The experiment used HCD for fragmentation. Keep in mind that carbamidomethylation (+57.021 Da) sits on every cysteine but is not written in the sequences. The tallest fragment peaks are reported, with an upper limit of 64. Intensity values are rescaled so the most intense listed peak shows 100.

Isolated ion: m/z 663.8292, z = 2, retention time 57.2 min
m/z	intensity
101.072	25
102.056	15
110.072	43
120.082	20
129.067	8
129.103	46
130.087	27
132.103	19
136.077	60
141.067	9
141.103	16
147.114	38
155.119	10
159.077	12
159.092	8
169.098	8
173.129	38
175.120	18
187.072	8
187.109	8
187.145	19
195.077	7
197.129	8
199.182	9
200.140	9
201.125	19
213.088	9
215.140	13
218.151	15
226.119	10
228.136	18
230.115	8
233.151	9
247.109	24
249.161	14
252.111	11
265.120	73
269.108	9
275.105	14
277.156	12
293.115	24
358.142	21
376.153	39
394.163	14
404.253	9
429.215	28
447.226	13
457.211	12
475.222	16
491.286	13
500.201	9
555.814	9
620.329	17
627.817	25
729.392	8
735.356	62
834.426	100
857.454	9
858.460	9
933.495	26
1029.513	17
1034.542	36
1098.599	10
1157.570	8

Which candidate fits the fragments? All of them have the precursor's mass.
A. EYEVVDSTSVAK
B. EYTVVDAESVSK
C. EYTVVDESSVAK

C - EYTVVDESSVAK. Number of matched b and y ions: 5 for A, 8 for B and 11 for C.

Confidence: 0.99
Peak assignments:
a1: 102.056
y1-18: 129.103
y1-17: 130.087
Y immonium: 136.077
y1: 147.114
int SV-18: 169.098
int SV: 187.109
y2-18: 200.140
y2-17: 201.125
y2: 218.151
a2: 265.120
b2-18: 275.105
b2: 293.115
b3-18: 376.153
b3: 394.163
y4: 404.253
b4-18: 475.222
y5: 491.286
y6: 620.329
y7: 735.356
y8: 834.426
y9: 933.495
y10: 1034.542